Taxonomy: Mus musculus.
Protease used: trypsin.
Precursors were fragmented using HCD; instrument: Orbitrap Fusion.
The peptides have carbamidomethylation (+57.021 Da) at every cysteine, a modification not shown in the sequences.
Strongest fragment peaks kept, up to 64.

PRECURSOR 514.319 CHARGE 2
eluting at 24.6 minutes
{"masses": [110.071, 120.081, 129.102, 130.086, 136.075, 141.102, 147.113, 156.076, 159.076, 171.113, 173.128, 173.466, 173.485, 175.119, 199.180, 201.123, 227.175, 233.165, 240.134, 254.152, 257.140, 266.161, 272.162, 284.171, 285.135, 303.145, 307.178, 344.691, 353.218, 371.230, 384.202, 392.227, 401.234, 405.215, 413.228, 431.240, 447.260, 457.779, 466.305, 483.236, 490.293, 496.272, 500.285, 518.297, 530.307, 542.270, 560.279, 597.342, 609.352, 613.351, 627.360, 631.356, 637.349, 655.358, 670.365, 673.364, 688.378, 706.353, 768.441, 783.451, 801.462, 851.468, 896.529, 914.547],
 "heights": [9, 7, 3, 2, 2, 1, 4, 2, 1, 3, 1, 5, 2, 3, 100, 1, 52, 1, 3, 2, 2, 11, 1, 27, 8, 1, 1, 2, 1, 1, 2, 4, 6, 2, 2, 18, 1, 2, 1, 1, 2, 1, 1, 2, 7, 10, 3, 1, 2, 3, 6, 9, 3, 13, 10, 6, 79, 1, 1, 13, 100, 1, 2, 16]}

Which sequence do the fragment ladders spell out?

The precursor appears at m/z 514.319 with charge 2+; its neutral mass is 1026.623 Da.

y ladder from the C-terminus, baseline water + proton = 19.018:
y1 147.113: +128.095 = K
y2 284.171: +137.058 = H
y3 431.240: +147.069 = F
y4 530.307: +99.067 = V
y5 631.356: +101.049 = T
y6 688.378: +57.022 = G
y7 801.462: +113.084 = L/I
y8 914.547: +113.085 = L/I
The last y ion falls 113.08 short of MH+, which corresponds to L/I

The match is LLIGTVFHK (calculated mass 1026.623 Da). Telling L from I takes more than these masses.

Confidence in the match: high, 99%
Assigned peaks:
y1 +K 147.113
y2 +H 284.171
y3 +F 431.240
y4 +V 530.307
y5 +T 631.356
y6 +G 688.378
y6^2 344.691
y7 +I 801.462
y7^2 401.234
y8 +L 914.547
y8^2 457.779
b2 +LL 227.175
y1-H2O 129.102
y1-NH3 130.086
y2-H2O 266.161
y3-H2O 413.228
y5-H2O 613.351
y5-H2O^2 307.178
y6-H2O 670.365
y7-H2O 783.451
y7-H2O^2 392.227
y8-H2O 896.529
a2 199.180
internal GT 159.076
internal IG 171.113
internal TV-CO 173.128
internal TV 201.123
internal IGT-H2O 254.152
internal FH-CO 257.140
internal IGT 272.162
internal FH 285.135
internal IGTV 371.230
internal VFH 384.202
internal GTVF 405.215
imm H 110.071
imm F 120.081